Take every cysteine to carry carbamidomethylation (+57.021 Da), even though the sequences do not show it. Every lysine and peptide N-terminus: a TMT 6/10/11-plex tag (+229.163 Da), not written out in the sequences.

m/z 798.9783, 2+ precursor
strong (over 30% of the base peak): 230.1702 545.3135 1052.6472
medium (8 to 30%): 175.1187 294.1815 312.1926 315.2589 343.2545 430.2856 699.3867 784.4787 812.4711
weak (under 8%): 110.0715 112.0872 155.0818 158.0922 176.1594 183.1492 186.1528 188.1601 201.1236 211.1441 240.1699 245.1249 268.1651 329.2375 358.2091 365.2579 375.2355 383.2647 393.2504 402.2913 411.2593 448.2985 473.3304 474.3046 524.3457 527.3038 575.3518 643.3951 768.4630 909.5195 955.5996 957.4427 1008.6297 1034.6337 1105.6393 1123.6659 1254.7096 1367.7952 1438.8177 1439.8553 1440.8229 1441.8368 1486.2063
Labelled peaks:
ion	m/z
imm(R-NH3)	112.0872
internal PG	155.0818
y(1)-NH3	158.0922
y(1)	175.1187
internal IP-CO	183.1492
internal TV	201.1236
internal IP	211.1441
intact tag	230.1702
y(2)-NH3	245.1249
internal PGI	268.1651
internal PIT-H2O	294.1815
internal PIT	312.1926
a(1)	315.2589
b(1)	343.2545
y(3)-NH3	358.2091
y(3)	375.2355
y(7)(2+)	393.2504
a(2)	402.2913
internal PITV	411.2593
b(2)	430.2856
y(4)	474.3046
internal PITVL	524.3457
b(3)-H2O	527.3038
b(3)	545.3135
y(5)	575.3518
b(5)	699.3867
y(7)-NH3	768.4630
a(6)	784.4787
b(6)	812.4711
b(7)	909.5195
y(9)	955.5996
y(10)-H2O	1034.6337
y(10)	1052.6472
b(9)-H2O	1105.6393
b(9)	1123.6659
y(12)	1254.7096
Likeliest peptide: LSDPGIPITVLSR
Certainty: 99%
Other possibilities: none
Modifications: only the fixed ones; Formula: C69[13C]4H126N17[15N]O21; Error: -1.8 ppm; Matched intensity: 91%; From protein: Tyrosine-protein kinase JAK1 (JAK1, P23458); Organism: Homo sapiens

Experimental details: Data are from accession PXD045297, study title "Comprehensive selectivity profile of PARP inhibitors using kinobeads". The sample analysed here came from Homo sapiens. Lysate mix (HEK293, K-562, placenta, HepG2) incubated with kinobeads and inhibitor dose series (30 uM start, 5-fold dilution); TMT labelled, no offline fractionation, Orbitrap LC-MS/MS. Digestion: trypsin.